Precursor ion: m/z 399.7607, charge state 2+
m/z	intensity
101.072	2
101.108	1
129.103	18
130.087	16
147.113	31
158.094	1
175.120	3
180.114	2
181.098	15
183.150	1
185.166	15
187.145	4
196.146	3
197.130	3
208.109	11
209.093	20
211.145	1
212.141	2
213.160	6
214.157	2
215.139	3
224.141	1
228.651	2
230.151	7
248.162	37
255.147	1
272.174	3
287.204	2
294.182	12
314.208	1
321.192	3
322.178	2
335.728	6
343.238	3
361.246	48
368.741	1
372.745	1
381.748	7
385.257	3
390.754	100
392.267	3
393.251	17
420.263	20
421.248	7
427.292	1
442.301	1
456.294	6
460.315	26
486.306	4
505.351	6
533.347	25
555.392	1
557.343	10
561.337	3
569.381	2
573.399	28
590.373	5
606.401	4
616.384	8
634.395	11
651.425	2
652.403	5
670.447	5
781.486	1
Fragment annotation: 147.11 is y1+ | 248.16 is y2+ | 361.25 is y3+ | 460.32 is y4+ | 573.40 is y5+ | 287.20 is y5++ | 670.45 is y6+ | 335.73 is y6++ | 652.40 is b6+ | 129.10 is y1-H2O+ | 130.09 is y1-NH3+ | 230.15 is y2-H2O+ | 343.24 is y3-H2O+ | 442.30 is y4-H2O+ | 555.39 is y5-H2O+ | 208.11 is b2-H2O+ | 209.09 is b2-NH3+ | 321.19 is b3-H2O+ | 322.18 is b3-NH3+ | 420.26 is b4-H2O+ | 421.25 is b4-NH3+ | 533.35 is b5-H2O+ | 634.40 is b6-H2O+ | 101.07 is a1+ | 390.75 is prec-H2O++ | 183.15 is int. PL-CO | 185.17 is int. LV-CO | 187.15 is int. LT-CO | 197.13 is int. LT-H2O | 211.15 is int. PL | 213.16 is int. LV | 215.14 is int. LT | 314.21 is int. VLT | 427.29 is int. LVLT | 101.11 is Imm-K
Peptide call: QPLVLTK
Probability correct: 0.99
Could also be: nothing close
Chemical formula: C37H67N9O10 | Theoretical neutral mass: 797.5011 Da | Error: +7.2 ppm | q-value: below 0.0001 | Protein match: Small ribosomal subunit protein uS9 (rpsI, Q728T3) | Residues: 50-56 | Species: Nitratidesulfovibrio vulgaris | Stretches of unproven order: none

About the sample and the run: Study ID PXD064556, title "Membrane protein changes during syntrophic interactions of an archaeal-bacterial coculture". The study's record names Nitratidesulfovibrio vulgaris str. Hildenborough and Methanococcus maripaludis S2. Sample conditions: material: whole cells; medium: CCMA medium, anaerobic, 37 °C; time: stationary phase. The protein sample was treated with trypsin for digestion. The measurements used Orbitrap Exploris 480 as the mass spectrometer and HCD for fragmentation.